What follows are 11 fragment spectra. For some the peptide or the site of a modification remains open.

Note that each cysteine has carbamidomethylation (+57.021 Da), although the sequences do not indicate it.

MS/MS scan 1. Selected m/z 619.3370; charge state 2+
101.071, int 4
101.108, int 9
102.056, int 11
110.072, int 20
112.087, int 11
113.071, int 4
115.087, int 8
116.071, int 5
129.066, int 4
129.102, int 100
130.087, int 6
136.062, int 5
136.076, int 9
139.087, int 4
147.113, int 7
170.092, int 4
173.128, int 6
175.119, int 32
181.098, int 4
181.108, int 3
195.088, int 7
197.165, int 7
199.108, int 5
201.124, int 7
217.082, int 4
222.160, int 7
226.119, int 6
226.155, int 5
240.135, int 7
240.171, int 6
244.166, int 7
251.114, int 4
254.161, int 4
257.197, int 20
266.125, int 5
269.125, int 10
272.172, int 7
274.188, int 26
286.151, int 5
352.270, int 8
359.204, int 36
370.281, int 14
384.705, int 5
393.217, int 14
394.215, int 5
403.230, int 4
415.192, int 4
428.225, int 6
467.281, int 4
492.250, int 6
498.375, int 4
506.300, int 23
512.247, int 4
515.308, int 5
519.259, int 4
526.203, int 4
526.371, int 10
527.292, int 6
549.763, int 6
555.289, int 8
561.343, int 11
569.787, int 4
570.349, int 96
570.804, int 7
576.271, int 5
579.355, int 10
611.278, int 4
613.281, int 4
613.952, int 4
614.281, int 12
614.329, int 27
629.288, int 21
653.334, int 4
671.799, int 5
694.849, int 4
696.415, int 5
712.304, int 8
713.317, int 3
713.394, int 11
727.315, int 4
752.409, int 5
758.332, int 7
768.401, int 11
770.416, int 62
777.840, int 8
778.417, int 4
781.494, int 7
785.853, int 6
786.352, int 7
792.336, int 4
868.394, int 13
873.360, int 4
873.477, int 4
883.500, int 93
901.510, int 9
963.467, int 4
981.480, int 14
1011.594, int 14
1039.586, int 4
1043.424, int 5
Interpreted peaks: 101.108 (a1), 112.087 (immonium R-NH3), 175.119 (y1), 240.171 (b2-NH3), 257.197 (b2), 352.270 (b3-H2O), 359.204 (y3), 370.281 (b3), 428.225 (y4-H3PO4), 498.375 (a5), 506.300 (y10-H3PO4²⁺), 526.203 (y4), 526.371 (b5), 527.292 (y5-H3PO4), 555.289 (y10²⁺), 570.349 (precursor-H3PO4²⁺), 614.329 (y6-H3PO4), 712.304 (y6), 713.317 (y6 isotope), 713.394 (y7-H3PO4), 770.416 (y8-H3PO4), 781.494 (b8-H3PO4), 868.394 (y8), 883.500 (y9-H3PO4), 963.467 (y9-H2O), 981.480 (y9), 1011.594 (y10-H3PO4)
First choice: KKLGVSVS[Phospho]PSR (0.99)
Monoisotopic mass: 1236.6591 Da; Precursor mass error: +0.3 ppm; Bond coverage: 7 of 10; Protein match: Zinc finger CCCH domain-containing protein 18 (ZC3H18, Q86VM9); Location: 527-537; Precursor neutral mass: 1236.659 Da; Order not fixed by the main ion series: G4-V5, S6-V7, P9-S10

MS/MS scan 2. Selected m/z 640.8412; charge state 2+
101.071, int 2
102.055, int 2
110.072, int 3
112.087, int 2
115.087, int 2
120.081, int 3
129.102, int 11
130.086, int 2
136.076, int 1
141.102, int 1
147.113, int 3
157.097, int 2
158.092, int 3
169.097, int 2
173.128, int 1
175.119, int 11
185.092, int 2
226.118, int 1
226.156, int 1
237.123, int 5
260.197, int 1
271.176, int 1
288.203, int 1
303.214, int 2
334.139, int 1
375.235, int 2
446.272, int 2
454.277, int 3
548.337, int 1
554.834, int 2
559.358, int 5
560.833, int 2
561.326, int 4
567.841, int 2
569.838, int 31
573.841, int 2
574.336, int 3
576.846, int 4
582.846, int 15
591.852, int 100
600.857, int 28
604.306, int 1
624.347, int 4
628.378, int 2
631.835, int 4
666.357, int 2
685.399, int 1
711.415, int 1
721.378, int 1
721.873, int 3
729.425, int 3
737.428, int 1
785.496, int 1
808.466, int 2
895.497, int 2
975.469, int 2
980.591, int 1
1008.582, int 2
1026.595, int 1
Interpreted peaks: 112.087 (immonium R-NH3), 157.097 (a2), 158.092 (y1-NH3), 175.119 (y1), 185.092 (b2), 271.176 (y2-NH3), 288.203 (y2), 375.235 (y3), 446.272 (y4), 454.277 (b4), 548.337 (y10-H3PO4²⁺), 559.358 (y5), 591.852 (precursor-H3PO4²⁺), 624.347 (b6-H3PO4), 628.378 (y6-H3PO4), 631.835 (precursor-H2O²⁺), 729.425 (y7-H3PO4), 737.428 (b7-H3PO4), 808.466 (b8-H3PO4), 895.497 (b9-H3PO4), 975.469 (b9-H2O), 1008.582 (b10-H3PO4)
First choice: SPLRTS[Phospho]LASLR (0.80); or SPLRT[Phospho]SLASLR (0.20)
The peaks do not settle the modification site.
Protein match: Junctophilin-1 (JPH1, Q9HDC5); Location: 157-167; Precursor neutral mass: 1279.668 Da

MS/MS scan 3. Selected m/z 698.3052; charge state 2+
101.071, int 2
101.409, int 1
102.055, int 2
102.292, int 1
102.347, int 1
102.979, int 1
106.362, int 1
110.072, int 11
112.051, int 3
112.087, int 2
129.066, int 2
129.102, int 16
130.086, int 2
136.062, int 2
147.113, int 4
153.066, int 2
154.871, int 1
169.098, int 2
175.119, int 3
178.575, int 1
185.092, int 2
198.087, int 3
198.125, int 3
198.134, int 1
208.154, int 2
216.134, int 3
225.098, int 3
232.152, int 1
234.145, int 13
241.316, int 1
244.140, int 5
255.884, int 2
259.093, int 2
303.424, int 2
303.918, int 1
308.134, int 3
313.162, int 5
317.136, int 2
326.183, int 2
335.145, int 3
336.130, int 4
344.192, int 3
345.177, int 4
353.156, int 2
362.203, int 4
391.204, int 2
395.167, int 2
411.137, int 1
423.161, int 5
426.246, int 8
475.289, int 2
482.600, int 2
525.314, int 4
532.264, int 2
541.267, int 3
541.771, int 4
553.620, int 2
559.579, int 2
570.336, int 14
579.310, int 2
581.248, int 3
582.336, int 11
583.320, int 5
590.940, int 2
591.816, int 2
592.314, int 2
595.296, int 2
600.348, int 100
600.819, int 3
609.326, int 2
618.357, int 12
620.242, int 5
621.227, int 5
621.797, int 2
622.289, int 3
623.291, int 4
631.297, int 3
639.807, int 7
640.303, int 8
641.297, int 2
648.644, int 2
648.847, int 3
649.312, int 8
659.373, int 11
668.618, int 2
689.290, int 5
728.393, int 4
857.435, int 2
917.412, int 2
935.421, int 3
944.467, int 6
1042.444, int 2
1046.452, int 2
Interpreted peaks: no ion series assigned
First choice: not identified
Precursor neutral mass: 1394.596 Da

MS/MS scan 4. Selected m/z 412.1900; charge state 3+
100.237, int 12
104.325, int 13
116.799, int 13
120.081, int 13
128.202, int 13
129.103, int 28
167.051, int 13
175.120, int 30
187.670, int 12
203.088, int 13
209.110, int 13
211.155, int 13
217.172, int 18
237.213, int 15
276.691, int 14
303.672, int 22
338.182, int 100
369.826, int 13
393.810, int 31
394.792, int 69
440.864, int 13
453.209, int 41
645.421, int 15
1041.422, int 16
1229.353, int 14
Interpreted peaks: no ion series assigned
First choice: no peptide assigned
Precursor neutral mass: 1233.548 Da

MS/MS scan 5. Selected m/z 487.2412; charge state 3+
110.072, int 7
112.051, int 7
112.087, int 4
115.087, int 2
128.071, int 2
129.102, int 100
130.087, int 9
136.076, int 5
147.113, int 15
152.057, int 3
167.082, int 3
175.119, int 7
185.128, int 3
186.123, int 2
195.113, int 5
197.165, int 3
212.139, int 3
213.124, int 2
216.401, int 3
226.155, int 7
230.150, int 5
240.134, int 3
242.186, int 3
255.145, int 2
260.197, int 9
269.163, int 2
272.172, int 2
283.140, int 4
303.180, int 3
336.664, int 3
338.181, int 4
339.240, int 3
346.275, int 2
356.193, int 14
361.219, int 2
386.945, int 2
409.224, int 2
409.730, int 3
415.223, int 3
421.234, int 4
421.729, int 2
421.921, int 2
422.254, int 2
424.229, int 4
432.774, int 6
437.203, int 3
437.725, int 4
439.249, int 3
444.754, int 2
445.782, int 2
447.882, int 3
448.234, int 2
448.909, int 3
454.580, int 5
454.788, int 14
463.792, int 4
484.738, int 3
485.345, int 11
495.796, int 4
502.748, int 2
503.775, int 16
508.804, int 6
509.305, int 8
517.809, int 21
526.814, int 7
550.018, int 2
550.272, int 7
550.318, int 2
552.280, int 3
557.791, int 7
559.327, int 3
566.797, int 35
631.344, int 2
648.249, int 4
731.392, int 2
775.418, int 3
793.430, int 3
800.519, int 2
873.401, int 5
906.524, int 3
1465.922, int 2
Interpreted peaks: 112.087 (immonium R-NH3), 129.102 (y1-H2O), 130.087 (y1-NH3), 147.113 (y1), 212.139 (b2-H2O), 213.124 (b2-NH3), 230.150 (b2), 242.186 (y2-H2O), 260.197 (y2), 269.163 (b3-H2O), 339.240 (internal PKL), 356.193 (b4-H3PO4), 454.580 (precursor-H3PO4³⁺), 454.788 (y8-H3PO4²⁺), 485.345 (y4), 503.775 (y8²⁺), 566.797 (y10-H3PO4²⁺)
First choice: TKGS[Phospho]PRTS[Phospho]PKLK (0.75); or TKGS[Phospho]PRT[Phospho]SPKLK (0.15)
The peaks do not settle the modification site.
Protein match: Enhancer of mRNA-decapping protein 4 (EDC4, Q6P2E9); Location: 911-922; Precursor neutral mass: 1458.702 Da

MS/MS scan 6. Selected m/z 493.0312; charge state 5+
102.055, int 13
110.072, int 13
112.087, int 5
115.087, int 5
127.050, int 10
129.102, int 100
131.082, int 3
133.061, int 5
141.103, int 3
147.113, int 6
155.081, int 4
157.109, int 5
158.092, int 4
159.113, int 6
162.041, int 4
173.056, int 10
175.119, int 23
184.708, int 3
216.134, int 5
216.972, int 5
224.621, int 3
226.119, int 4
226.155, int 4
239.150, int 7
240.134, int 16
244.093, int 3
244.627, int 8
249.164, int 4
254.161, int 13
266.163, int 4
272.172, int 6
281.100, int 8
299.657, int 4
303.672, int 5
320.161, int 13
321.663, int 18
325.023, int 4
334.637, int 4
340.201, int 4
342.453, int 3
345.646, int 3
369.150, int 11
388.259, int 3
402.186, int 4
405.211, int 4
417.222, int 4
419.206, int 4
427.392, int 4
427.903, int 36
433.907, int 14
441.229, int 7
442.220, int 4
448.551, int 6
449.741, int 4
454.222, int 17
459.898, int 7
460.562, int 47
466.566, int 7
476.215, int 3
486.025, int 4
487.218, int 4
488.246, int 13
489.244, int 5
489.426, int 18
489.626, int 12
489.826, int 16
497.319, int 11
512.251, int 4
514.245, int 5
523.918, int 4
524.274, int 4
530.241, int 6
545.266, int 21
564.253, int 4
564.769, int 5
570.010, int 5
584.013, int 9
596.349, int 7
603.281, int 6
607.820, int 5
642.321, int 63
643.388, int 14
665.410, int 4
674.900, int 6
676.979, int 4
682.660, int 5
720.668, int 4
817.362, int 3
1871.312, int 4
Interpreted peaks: no ion series assigned
First choice: unknown
Precursor neutral mass: 2460.120 Da

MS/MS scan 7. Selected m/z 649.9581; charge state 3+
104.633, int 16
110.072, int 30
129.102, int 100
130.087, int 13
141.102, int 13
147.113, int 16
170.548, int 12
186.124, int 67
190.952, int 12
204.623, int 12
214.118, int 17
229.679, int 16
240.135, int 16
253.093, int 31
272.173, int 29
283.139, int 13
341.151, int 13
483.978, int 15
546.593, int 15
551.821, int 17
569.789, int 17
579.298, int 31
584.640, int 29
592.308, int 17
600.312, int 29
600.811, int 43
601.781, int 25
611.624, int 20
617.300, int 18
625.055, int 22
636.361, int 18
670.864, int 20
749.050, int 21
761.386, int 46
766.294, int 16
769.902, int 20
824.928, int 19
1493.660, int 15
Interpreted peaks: no ion series assigned
First choice: no peptide assigned
Precursor neutral mass: 1946.852 Da

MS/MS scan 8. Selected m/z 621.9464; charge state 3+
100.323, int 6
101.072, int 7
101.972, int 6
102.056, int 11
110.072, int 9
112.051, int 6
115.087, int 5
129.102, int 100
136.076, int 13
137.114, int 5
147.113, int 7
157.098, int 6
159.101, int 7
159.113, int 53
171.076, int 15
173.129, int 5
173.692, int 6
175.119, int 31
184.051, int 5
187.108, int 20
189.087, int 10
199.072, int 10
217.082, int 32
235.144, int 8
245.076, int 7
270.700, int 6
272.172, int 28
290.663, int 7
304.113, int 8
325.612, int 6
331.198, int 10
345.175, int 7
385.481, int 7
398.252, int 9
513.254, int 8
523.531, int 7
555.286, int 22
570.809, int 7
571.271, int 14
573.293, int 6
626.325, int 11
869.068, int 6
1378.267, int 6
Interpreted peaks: no ion series assigned
First choice: no confident match
Precursor neutral mass: 1862.817 Da

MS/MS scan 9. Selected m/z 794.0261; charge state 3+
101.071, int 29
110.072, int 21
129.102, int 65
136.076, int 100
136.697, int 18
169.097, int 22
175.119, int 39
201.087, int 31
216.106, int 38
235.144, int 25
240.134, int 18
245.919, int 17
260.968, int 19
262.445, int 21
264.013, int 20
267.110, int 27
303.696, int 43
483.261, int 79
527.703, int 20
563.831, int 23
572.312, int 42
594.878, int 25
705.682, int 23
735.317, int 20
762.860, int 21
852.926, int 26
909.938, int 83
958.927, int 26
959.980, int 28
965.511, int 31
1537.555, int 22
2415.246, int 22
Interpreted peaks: no ion series assigned
First choice: no reliable match
Precursor neutral mass: 2379.056 Da

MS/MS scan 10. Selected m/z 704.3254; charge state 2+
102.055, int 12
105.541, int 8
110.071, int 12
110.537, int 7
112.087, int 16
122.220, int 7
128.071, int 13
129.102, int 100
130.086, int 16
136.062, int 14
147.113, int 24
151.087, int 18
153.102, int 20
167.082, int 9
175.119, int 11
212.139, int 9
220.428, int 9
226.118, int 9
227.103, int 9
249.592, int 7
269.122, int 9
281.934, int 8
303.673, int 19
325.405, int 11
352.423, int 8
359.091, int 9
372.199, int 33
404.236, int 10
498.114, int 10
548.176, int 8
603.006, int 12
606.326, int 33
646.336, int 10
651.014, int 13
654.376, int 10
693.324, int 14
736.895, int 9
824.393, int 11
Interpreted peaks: no ion series assigned
First choice: no peptide assigned
Precursor neutral mass: 1406.636 Da

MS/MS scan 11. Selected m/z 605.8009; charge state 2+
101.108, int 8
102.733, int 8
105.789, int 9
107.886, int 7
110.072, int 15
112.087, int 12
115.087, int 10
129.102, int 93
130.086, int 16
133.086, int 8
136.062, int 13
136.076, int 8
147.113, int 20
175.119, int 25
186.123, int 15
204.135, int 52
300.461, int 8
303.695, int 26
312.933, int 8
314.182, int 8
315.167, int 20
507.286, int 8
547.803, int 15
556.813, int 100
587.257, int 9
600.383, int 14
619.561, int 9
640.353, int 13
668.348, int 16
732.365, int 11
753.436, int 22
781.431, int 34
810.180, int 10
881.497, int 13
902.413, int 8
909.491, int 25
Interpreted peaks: no ion series assigned
First choice: unassigned
Precursor neutral mass: 1209.587 Da

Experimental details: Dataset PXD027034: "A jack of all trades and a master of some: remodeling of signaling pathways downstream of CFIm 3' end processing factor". This one is from Homo sapiens. Instrument: Q Exactive HF.